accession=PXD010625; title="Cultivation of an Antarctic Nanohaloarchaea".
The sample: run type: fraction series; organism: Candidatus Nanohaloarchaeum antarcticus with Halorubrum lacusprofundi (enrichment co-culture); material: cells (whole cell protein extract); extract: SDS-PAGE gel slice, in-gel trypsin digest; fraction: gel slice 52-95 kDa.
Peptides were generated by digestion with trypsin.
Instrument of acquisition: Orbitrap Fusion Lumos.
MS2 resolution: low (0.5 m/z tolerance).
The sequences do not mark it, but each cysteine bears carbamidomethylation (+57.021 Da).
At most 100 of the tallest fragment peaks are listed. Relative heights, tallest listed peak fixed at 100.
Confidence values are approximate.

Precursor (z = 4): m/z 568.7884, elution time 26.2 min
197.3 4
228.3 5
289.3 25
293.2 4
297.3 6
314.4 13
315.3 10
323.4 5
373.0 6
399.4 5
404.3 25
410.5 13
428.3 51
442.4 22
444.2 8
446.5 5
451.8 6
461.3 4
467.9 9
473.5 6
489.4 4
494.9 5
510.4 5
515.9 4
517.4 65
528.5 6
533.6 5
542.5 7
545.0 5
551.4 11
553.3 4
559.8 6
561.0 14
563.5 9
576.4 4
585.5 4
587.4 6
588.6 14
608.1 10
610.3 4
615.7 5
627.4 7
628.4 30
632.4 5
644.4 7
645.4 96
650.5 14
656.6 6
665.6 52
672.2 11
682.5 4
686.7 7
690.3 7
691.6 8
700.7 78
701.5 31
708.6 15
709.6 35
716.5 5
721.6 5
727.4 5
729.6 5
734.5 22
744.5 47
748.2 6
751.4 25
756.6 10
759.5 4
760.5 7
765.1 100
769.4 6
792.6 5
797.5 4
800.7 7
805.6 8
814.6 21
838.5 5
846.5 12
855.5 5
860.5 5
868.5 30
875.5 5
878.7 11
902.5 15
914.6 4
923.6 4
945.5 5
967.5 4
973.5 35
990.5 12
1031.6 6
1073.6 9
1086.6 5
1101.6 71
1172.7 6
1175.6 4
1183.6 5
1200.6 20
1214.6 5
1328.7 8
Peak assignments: 289.3 -> y2 | 404.3 -> y3 | 517.4 -> y4 | 645.4 -> y5 | 744.5 -> y6 | 734.5 -> y19+++ | 428.3 -> b4 | 769.4 -> b7 | 1175.6 -> b10 | 588.6 -> b10++ | 665.6 -> b12++ | 444.2 -> b12+++ | 467.9 -> b13+++ | 765.1 -> b14++ | 814.6 -> b15++ | 878.7 -> b16++ | 627.4 -> y5-H2O | 727.4 -> y6-NH3 | 855.5 -> y7-NH3 | 297.3 -> b3-H2O | 751.4 -> b7-H2O | 838.5 -> b8-H2O | 805.6 -> b15-H2O++
Suggested sequence: ADKIPEDSRYPGAQVQIDNR
Confidence: almost certain, 99%
Backbone bonds with an ion: 11 of 19
Measured neutral mass: 2271.124 Da